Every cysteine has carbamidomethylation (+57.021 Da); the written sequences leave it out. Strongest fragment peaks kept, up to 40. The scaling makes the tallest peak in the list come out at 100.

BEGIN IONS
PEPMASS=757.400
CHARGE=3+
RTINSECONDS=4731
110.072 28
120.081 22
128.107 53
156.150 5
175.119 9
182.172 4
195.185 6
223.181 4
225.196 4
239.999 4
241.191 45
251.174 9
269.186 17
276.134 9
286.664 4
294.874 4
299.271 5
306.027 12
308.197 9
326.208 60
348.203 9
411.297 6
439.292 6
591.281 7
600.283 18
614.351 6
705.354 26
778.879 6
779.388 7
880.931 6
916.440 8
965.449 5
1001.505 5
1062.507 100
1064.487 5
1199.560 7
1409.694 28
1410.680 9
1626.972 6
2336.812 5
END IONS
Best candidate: [Acetyl]-LLGLAGFFPLHPMMITNAER
ID confidence: moderate
Observed mass: 2269.178 Da
Explained peaks: {"110.072": "imm. H", "120.081": "imm. F", "128.107": "a1", "175.119": "y1", "241.191": "a2", "251.174": "b2-H2O", "269.186": "b2", "276.134": "int AGF", "308.197": "b3-H2O", "326.208": "b3", "348.203": "int PLH", "411.297": "a4", "439.292": "b4", "591.281": "y10-H2O²⁺", "600.283": "y10²⁺", "705.354": "y12²⁺", "778.879": "y13²⁺", "880.931": "y15²⁺", "916.440": "y16²⁺", "965.449": "y8", "1001.505": "y18²⁺", "1062.507": "y9", "1199.560": "y10", "1409.694": "y12"}

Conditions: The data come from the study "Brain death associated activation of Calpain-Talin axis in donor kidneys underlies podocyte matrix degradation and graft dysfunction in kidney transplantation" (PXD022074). The material is from Homo sapiens. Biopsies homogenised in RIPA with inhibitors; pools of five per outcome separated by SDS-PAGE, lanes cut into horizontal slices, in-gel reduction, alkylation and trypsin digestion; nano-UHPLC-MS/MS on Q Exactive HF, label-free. Proteins were proteolysed with trypsin. Mass spectrometer used: Q Exactive HF.